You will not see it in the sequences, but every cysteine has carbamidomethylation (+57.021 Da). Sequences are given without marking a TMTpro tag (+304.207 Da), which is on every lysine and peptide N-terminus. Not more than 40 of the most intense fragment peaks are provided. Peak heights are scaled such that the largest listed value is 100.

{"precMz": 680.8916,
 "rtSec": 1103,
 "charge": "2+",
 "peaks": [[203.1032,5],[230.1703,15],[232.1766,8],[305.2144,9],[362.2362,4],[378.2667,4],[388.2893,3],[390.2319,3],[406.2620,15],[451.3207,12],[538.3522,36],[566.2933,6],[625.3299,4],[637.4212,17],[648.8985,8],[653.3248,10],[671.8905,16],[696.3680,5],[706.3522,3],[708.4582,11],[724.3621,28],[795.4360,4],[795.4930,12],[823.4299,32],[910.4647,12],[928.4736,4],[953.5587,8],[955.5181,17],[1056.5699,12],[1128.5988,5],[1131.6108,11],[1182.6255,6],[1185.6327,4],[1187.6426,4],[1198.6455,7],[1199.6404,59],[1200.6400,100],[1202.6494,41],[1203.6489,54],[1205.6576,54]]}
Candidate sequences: {"TCSAVSK": "99%"}
Elemental formula: C45[13C]14H103N11[15N]4O18S
Mass error: +0.7 ppm
Backbone bonds with an ion: 6 of 6
Protein's organism: Mus musculus
Ion assignments: 305.2144 (cleaved tag), 378.2667 (a1), 406.2620 (b1), 451.3207 (y1), 538.3522 (y2), 566.2933 (b2), 625.3299 (a3), 637.4212 (y3), 653.3248 (b3), 671.8905 (p-H2O^2), 696.3680 (a4), 706.3522 (b4-H2O), 708.4582 (y4), 724.3621 (b4), 795.4360 (a5), 795.4930 (y5), 823.4299 (b5), 910.4647 (b6), 955.5181 (y6)

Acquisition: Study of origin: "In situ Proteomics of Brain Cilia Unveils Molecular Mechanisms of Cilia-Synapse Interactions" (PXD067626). The sample was taken from Mus musculus. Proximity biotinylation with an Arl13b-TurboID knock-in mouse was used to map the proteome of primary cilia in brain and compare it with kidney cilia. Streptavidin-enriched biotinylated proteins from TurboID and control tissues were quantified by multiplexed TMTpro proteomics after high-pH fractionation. Experimental condition: extract: streptavidin-enriched biotinylated proteins; fraction: fraction 7. Proteins were proteolysed with trypsin. Fragmented using HCD.